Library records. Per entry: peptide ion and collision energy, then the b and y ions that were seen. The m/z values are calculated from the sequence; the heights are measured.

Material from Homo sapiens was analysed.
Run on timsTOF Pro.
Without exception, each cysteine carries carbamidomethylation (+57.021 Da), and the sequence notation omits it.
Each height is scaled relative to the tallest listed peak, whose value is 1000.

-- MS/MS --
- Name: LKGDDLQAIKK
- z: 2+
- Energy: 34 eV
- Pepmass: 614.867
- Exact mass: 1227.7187
mz,height,Annotation
242.186,278,b2
275.208,154,y2
299.208,154,b3
388.292,436,y3
414.235,188,b4
459.329,519,y4
529.262,425,b5
587.388,786,y5
642.346,263,b6
700.472,583,y6
770.404,241,b7
815.499,470,y7
841.441,681,b8
930.525,278,y8
954.525,504,b9
987.547,1000,y9
1082.620,173,b10
1115.642,233,y10

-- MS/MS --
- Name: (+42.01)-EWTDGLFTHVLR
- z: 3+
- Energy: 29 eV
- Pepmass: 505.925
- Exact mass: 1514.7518
mz,height,Annotation
262.669,288,y4²⁺
288.203,165,y2
313.193,236,y5²⁺
358.140,300,b2
386.727,337,y6²⁺
387.271,344,y3
443.269,341,y7²⁺
459.187,37,b3
471.780,288,y8²⁺
524.330,824,y4
529.293,506,y9²⁺
579.817,64,y10²⁺
625.378,1000,y5
631.236,195,b5
672.857,363,y11²⁺
772.446,551,y6
885.531,180,y7
942.552,202,y8
1057.579,183,y9

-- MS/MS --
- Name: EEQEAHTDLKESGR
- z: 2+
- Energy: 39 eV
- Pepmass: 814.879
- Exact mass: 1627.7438
mz,height,Annotation
387.151,1000,b3
448.215,583,y4
516.194,835,b4
576.310,506,y5
587.231,595,b5
724.290,304,b6
804.421,367,y7
825.337,772,b7
905.469,684,y8
940.364,734,b8
1042.528,456,y9
1053.448,481,b9
1310.586,570,b11

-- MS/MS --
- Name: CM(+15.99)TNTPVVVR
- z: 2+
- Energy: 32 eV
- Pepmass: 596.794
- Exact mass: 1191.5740
mz,height,Annotation
274.187,443,y2
308.073,711,b2
373.256,423,y3
409.121,340,b3
472.324,237,y4
523.164,608,b4
569.377,959,y5
624.212,299,b5
670.425,577,y6
784.468,1000,y7
820.333,119,b7
885.515,587,y8
919.401,119,b8
1032.551,139,y9

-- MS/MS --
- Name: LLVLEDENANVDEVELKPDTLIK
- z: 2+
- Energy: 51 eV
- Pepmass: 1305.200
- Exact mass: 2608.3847
mz,height,Annotation
227.175,742,b2
326.244,651,b3
474.329,833,y4
568.370,939,b5
683.397,818,b6
686.408,1000,y6
812.440,151,b7
814.503,470,y7
926.483,364,b8
927.587,167,y8
997.520,167,b9
1056.630,303,y9
1210.631,515,b11
1284.741,424,y11
1553.769,424,b14
1612.879,803,y14

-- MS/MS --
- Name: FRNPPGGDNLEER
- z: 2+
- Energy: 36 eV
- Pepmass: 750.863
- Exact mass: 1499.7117
mz,height,Annotation
304.162,1000,y2
304.177,565,b2
418.220,913,b3
515.273,725,b4
546.288,681,y4
660.331,159,y5
726.368,333,b7
775.358,159,y6
841.395,870,b8
889.401,304,y8
1083.506,435,y10
1197.565,203,b11
1326.607,174,b12

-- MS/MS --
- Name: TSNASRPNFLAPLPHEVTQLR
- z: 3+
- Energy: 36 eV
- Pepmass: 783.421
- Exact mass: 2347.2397
mz,height,Annotation
374.167,287,b4
416.262,254,y3
441.743,387,y7²⁺
488.236,952,b9²⁺
490.270,995,y8²⁺
517.309,617,y4
544.778,483,b10²⁺
546.812,273,y9²⁺
580.296,364,b11²⁺
595.338,1000,y10²⁺
616.378,268,y5
617.300,464,b6
628.823,72,b12²⁺
630.857,383,y11²⁺
685.365,392,b13²⁺
745.420,368,y6
760.933,182,y13²⁺
802.421,297,b15²⁺
828.396,278,b8
866.481,354,y15²⁺
866.942,48,b16²⁺
882.479,344,y7
916.476,196,b17²⁺
944.531,282,y16²⁺
975.464,344,b9
979.532,564,y8
988.047,215,y17²⁺
1080.587,110,y19²⁺
1087.571,273,b20²⁺
1088.548,273,b10
1092.616,411,y9
1159.585,249,b11
1189.669,206,y10
1260.706,53,y11
1369.722,278,b13

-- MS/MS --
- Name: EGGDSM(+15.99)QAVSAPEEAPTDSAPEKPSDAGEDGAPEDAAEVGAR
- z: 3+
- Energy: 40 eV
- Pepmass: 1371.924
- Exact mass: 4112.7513
mz,height,Annotation
402.246,235,y4
531.289,441,y5
602.326,461,y6
673.363,588,y7
978.383,284,b10
1014.485,1000,y10
1049.420,314,b11

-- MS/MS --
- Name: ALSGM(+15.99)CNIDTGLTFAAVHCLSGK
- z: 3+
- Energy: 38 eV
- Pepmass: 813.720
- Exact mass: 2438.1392
mz,height,Annotation
272.160,305,b3
291.166,358,y3
329.182,153,b4
351.174,1000,y6²⁺
400.708,316,y7²⁺
404.250,300,y4
471.745,537,y9²⁺
476.217,642,b5
545.279,453,y10²⁺
564.281,874,y5
595.803,268,y11²⁺
636.248,316,b6
652.345,232,y12²⁺
680.856,416,y13²⁺
701.340,395,y6
731.380,163,y14²⁺
750.291,484,b7
788.893,458,y15²⁺
800.408,700,y7
845.435,363,y16²⁺
863.375,247,b8
871.445,584,y8
902.457,132,y17²⁺
942.483,153,y9
978.402,337,b9
982.472,258,y18²⁺
1018.455,53,b19²⁺
1084.500,474,y20²⁺
1089.551,353,y10
1128.016,258,y21²⁺
1136.471,174,b11
1190.599,290,y11
1249.555,58,b12
1576.779,58,y15

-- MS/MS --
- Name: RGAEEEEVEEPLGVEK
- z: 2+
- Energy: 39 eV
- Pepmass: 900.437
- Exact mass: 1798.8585
mz,height,Annotation
276.155,667,y2
375.224,563,y3
414.210,643,b4
432.245,198,y4
543.252,516,b5
642.382,262,y6
672.295,270,b6
771.425,580,y7
900.406,746,b8
900.467,1000,y8
999.536,182,y9
1029.448,556,b9
1158.491,397,b10